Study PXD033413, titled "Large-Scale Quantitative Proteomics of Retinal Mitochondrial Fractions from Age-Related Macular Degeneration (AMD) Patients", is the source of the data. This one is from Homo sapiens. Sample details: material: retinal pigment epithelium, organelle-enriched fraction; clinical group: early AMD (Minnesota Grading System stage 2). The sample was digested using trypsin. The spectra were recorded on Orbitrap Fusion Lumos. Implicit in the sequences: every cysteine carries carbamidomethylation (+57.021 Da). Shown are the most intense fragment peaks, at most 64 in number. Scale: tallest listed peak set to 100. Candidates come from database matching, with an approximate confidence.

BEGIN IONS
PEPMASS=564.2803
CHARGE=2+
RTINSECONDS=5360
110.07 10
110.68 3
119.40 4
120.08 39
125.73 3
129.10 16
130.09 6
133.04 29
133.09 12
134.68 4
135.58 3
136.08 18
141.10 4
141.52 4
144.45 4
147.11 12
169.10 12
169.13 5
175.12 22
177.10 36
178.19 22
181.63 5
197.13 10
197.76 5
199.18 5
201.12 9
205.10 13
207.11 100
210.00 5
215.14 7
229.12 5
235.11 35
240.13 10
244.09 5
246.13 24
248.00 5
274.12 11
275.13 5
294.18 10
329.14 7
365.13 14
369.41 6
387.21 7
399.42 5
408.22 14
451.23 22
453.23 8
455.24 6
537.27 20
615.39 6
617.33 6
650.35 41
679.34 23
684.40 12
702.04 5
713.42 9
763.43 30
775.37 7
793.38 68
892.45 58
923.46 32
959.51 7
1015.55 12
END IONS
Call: GFCIIENFK
Probability correct: 99%
Elemental formula: C52H78N12O14S | Monoisotopic mass: 1126.5481 Da | Matched intensity: 34% | Cleavages seen: 7 of 8 | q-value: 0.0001 | Source protein: Retinaldehyde-binding protein 1 (RLBP1, P12271) | Position in protein: 197-205 | Neutral mass: 1126.546 Da | Peptide ends: one end was not made by the enzyme
Fragment annotation: 650.35 y5, 120.08 imm. F, 177.10 a2, 923.46 y7, 763.43 y6, 133.04 imm. C(cam), 537.27 y4, 129.10 y1-H2O, 365.13 b3, 408.22 y3, 205.10 b2, 147.11 y1, 294.18 y2, 453.23 y7-H2O²⁺, 387.21 internal CII, 130.09 y1-NH3